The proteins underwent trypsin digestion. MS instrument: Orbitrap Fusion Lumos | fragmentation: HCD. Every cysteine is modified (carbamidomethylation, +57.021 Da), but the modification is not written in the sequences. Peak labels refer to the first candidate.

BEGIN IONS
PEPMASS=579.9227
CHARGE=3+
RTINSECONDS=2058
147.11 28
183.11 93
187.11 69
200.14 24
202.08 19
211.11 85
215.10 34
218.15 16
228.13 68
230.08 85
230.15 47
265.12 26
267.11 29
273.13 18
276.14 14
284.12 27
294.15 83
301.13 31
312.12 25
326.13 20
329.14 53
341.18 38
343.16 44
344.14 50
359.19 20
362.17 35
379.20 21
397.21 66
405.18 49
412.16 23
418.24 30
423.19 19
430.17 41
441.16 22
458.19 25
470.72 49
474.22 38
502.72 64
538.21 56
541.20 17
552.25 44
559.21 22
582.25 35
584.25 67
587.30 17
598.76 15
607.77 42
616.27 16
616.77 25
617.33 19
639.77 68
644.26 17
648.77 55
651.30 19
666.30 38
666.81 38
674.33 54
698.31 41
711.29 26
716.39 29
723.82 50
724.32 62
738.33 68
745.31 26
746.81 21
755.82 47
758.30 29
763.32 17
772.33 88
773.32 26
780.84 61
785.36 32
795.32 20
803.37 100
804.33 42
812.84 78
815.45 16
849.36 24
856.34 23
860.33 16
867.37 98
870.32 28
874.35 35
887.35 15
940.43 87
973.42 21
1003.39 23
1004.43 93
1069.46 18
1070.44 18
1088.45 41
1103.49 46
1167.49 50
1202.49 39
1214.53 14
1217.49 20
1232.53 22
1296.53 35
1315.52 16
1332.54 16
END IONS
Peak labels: {"147.11": "y1", "200.14": "a2", "211.11": "b2-NH3", "228.13": "b2", "230.15": "y2-CH4SO", "276.14": "y2-H2O", "294.15": "y2", "326.13": "b3-NH3", "329.14": "int NDV", "343.16": "b3", "344.14": "int DVE", "359.19": "y3-CH4SO", "405.18": "y3-H2O", "412.16": "int EYH-H2O", "423.19": "y3", "430.17": "int EYH", "458.19": "int NDVE", "470.72": "y8-CH4SO^2", "474.22": "y4-CH4SO", "502.72": "y8^2", "538.21": "y4", "552.25": "y9-CH4SO^2", "559.21": "int EYHE", "584.25": "y9^2", "587.30": "y5-CH4SO", "616.77": "y10-CH4SO^2", "639.77": "y10-H2O^2", "648.77": "y10^2", "651.30": "y5", "666.30": "y11-CH4SO^2", "666.81": "y11-CH4SO^2+i", "674.33": "y6-CH4SO", "698.31": "y11^2", "723.82": "y12-CH4SO^2", "724.32": "y12-CH4SO^2+i", "738.33": "y6", "746.81": "y12-H2O^2", "755.82": "y12^2", "780.84": "y13-CH4SO^2", "803.37": "y7-CH4SO", "804.33": "y13-NH3^2", "812.84": "y13^2", "849.36": "y7-H2O", "867.37": "y7", "940.43": "y8-CH4SO", "1004.43": "y8", "1069.46": "b9-H2O", "1070.44": "b9-NH3", "1103.49": "y9-CH4SO", "1167.49": "y9", "1296.53": "y10"}
Candidate sequences:
1. LNDVEYHESIDEM[Oxidation]K | 99%
Chemical formula: C73H112N18O29S | Theoretical neutral mass: 1736.7563 Da | Explained intensity: 62% | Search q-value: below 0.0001 | Neutral mass: 1736.746 Da